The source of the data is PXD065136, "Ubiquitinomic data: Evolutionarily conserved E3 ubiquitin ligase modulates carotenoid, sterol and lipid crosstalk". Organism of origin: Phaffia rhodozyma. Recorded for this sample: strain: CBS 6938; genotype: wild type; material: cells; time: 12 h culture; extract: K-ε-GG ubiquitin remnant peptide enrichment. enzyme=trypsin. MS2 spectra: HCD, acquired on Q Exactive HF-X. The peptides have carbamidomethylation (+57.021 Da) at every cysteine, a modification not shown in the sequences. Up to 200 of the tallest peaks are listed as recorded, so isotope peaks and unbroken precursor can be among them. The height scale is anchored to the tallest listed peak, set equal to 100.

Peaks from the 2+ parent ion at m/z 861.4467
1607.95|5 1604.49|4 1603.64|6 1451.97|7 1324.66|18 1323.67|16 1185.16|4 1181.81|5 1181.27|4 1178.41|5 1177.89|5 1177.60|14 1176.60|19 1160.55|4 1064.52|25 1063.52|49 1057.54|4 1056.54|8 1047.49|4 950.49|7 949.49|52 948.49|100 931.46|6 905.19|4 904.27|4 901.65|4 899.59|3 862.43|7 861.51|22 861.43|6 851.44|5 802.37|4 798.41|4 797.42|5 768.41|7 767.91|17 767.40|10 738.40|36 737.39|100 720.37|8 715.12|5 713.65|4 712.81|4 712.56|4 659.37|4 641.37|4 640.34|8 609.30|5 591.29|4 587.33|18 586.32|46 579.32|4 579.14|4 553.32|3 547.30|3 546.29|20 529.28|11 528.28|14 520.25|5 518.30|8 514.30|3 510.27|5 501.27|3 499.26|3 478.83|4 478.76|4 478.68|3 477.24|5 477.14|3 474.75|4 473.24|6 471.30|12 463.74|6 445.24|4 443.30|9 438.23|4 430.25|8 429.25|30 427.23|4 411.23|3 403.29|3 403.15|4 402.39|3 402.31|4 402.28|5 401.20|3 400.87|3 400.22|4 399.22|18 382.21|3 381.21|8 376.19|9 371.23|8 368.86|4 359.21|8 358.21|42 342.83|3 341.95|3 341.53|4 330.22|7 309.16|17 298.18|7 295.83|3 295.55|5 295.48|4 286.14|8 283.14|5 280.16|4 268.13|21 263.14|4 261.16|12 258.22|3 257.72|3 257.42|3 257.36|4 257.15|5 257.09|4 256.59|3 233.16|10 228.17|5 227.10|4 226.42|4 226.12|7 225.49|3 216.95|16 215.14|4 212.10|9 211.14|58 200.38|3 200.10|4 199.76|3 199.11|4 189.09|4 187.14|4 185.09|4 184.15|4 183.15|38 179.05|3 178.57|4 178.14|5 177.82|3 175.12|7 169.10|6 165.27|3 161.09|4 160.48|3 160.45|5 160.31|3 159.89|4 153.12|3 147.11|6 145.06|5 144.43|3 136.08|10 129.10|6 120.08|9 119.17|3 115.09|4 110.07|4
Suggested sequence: TSPLFIDPNPPNPANK
Probability correct: 99%
Modifications: none | Molecular formula: C78H120N20O24 | Calculated mass: 1720.8784 Da | Error: +0.2 ppm | Explained intensity: 69% | Bonds covered: 12 of 15 | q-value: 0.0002 | Stretches of unproven order: T1-S2, P11-N12, P13-A14
Fragment annotation:
- 737.39: y7
- 948.49: y9
- 211.14: internal PL
- 949.49: y9 13C
- 1063.52: y10
- 586.32: internal PLFID
- 358.21: internal PLF
- 183.15: internal PL-CO
- 738.40: y7 13C
- 429.25: y4
- 1064.52: y10 13C
- 268.13: b3-H2O
- 546.29: b5
- 1176.60: y11
- 399.22: b4
- 1324.66: y12 13C
- 587.33: internal PLFID 13C
- 767.91: y14^2 13C
- 309.16: internal PNP
- 1323.67: y12
- 528.28: b5-H2O
- 1177.60: y11 13C
- 261.16: y2
- 471.30: internal PLFI
- 767.40: y14^2
- 376.19: internal FID
- 120.08: imm F
- 212.10: internal PN
- 381.21: b4-H2O
- 286.14: b3
- 371.23: a4
- 518.30: a5
- 430.25: y4 13C
- 640.34: y6
- 359.21: internal PLF 13C
- 720.37: y7-NH3
- 768.41: y14^2 13C2
- 298.18: internal SPL
- 950.49: y9 13C2
- 473.24: internal FIDP
- 169.10: internal PA
- 931.46: y9-NH3
- 129.10: y1-H2O
- 147.11: y1
- 283.14: internal NPA
- 520.25: internal PNPPN
- 851.44: y8
- 477.24: internal PPNPA
- 185.09: internal SP
- 161.09: a2
- 474.75: y9^2
- 591.29: internal PPNPAN
- 445.24: internal SPLF
- 189.09: b2
- 184.15: internal PL-CO 13C
- 659.37: b6
- 641.37: b6-H2O
- 280.16: internal SPL-H2O
- 400.22: b4 13C
- 547.30: b5 13C
- 382.21: b4-H2O 13C
- 411.23: y4-H2O